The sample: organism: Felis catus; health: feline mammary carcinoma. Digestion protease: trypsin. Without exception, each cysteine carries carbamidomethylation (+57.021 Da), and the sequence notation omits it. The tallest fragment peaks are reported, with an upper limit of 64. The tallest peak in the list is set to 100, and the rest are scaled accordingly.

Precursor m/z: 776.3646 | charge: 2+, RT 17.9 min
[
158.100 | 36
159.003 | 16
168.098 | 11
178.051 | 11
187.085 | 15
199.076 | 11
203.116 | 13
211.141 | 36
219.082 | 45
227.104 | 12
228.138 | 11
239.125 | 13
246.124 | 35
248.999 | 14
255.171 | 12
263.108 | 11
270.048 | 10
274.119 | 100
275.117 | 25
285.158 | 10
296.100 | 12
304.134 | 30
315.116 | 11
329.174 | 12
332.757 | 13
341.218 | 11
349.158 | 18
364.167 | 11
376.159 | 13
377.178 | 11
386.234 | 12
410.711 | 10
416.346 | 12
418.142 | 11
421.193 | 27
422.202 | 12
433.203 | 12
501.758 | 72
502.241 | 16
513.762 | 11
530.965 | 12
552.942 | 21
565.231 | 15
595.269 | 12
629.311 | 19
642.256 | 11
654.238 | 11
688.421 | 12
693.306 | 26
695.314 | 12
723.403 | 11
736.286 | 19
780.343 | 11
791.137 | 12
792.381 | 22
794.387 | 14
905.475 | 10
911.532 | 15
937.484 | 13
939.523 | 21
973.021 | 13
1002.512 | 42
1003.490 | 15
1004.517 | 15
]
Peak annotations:
ion	m/z
a2	246.12
b2	274.12
int(LVQ)	341.22
b3	421.19
y8++	501.76
y4	565.23
y5	693.31
y6	792.38
y7	905.48
y8	1002.51
Assignment: SWFEPLVQDM[+15.9949]QR
Reliability: secure
Modified residues: oxidation on M10; Molecular formula: C69H102N18O21S; Precursor mass error: -2.7 ppm; Share of listed intensity explained: 31%; Bonds covered: 7 of 11; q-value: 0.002